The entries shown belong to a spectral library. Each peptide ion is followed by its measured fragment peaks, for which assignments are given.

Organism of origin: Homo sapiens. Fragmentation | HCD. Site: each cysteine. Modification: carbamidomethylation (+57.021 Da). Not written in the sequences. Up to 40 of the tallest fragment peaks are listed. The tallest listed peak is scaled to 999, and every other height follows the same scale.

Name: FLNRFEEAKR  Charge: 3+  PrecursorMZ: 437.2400
120.082 841 imm. F
129.104 60
175.121 204 y1
187.631 35 y3^2+
233.167 338 a2
243.148 31
254.127 27
261.162 45 b2
271.153 19 NR internal
303.216 26 y2
325.695 36
374.254 94 y3
384.239 17 LNR internal
388.219 19 y9^3+
390.221 18
431.567 17 precursor-NH3^3+
468.260 48 y7^2+
503.299 118 y4
507.768 17
508.259 31
516.277 63 y8-H2O^2+
516.771 166 y8-NH3^2+
519.272 19
525.283 999 y8^2+
530.767 19
531.319 18
547.267 43 NRFE internal
572.820 41 y9-H2O^2+
573.316 92 y9-NH3^2+
581.825 771 y9^2+
587.312 21
632.343 50 y5
660.355 26
676.311 37
779.411 64 y6
789.396 28
807.420 26 b6
875.445 63
936.461 19 b7
988.529 48
How sure: 90%

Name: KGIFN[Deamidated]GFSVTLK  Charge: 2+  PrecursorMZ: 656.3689
101.071 184
101.108 114 a1
110.072 239
120.081 434 imm. F
129.102 999 y1-H2O
130.086 273 y1-NH3
136.076 320
147.113 429 y1
159.092 366
175.119 131
183.149 196
186.123 155 b2
209.140 100
211.144 113
217.136 127
249.159 94
260.197 188 y2
276.166 237
299.208 177 b3
361.245 167 y3
446.275 202 b4
561.305 234 b5
577.296 110
647.357 127 precursor-H2O^2+
647.856 136 precursor-NH3^2+
690.378 135
737.421 119
751.435 250 y7
866.462 323 y8
867.453 98
876.453 316
883.501 318
951.491 105 b9
1013.528 232 y9
1034.526 129 b10-H2O
1052.535 145 b10
1093.633 112
1165.622 104 b11
1183.638 167 y11
1184.619 115
How sure: 99%